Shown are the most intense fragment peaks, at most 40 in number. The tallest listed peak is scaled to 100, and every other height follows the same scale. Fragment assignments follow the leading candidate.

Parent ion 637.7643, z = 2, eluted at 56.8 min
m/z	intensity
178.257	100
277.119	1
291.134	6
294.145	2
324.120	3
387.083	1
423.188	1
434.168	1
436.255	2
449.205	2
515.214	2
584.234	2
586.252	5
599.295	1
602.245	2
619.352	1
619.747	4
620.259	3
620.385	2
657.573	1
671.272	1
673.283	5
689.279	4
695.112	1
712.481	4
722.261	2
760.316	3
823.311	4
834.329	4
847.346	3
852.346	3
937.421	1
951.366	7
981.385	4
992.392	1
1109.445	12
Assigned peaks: 294.145 y2 +QF, 423.188 y3 +E, 586.252 y4 +Y, 673.283 y5 +S, 760.316 y6 +S, 847.346 y7 +S, 515.214 b4, 602.245 b5 +S, 689.279 b6 +S, 852.346 b7 +Y, 981.385 b8 +E, 1109.445 b9 +Q, 277.119 y2-NH3, 584.234 b5-H2O, 671.272 b6-H2O, 834.329 b7-H2O
Putative peptide: YTYSSSYEQF (99%)
Modifications: none; Precursor error: +0.1 ppm; Intensity explained: 27%; Cleavages seen: 7 of 9; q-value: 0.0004; Protein's organism: Homo sapiens; Order taken from the database: Y1-Y3

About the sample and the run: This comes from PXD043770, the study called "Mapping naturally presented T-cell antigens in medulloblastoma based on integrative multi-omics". The biological source of the sample is Homo sapiens. Experimental condition: material: brain tumor tissue; clinical group: medulloblastoma; extract: HLA class I immunoprecipitation (W6/32). These peptides were analyzed without prior protease digestion. Instrument and fragmentation method: Orbitrap Fusion Lumos, CID.